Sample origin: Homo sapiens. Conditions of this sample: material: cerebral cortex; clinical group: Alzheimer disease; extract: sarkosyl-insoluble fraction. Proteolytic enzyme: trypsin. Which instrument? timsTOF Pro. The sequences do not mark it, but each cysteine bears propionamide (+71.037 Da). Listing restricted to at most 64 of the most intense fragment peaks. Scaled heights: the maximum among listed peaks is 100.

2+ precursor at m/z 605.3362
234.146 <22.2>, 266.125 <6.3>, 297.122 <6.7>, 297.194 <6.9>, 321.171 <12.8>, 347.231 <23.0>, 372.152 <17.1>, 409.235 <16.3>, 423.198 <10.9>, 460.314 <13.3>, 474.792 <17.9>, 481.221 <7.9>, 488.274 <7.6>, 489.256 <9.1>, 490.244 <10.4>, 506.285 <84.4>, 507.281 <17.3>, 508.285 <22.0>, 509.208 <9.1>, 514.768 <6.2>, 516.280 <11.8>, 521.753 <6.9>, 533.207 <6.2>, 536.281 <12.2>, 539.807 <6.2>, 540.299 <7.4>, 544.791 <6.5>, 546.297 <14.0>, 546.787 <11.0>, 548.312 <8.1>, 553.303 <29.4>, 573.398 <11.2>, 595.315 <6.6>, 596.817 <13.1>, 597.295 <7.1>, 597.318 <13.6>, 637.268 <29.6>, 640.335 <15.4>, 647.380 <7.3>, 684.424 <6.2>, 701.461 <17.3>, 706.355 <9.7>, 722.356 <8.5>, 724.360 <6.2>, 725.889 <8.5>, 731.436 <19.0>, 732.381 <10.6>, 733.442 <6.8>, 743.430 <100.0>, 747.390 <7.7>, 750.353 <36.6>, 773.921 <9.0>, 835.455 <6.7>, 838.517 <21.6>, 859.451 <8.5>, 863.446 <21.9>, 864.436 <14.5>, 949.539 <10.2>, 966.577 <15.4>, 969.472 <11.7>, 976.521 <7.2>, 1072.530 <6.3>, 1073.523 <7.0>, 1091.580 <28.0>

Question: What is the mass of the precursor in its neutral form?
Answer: A neutral mass of 1208.658 Da follows from (m/z − 1.00728) × 2.

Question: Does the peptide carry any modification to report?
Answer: The answer is no.

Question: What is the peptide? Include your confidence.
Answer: {"NEQHQLILSK": 0.99}

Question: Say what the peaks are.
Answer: y2 234.146; y3 347.231; b3 372.152; y4 460.314; y8-H2O++ 474.792; b4 509.208; y9++ 548.312; y5 573.398; precursor-NH3++ 596.817; precursor-NH3++ M+1 597.318; b5 637.268; y6-NH3 684.424; y6 701.461; a6 722.356; b6 750.353; y7 838.517; b7 863.446; y8-NH3 949.539; y8 966.577; b8 976.521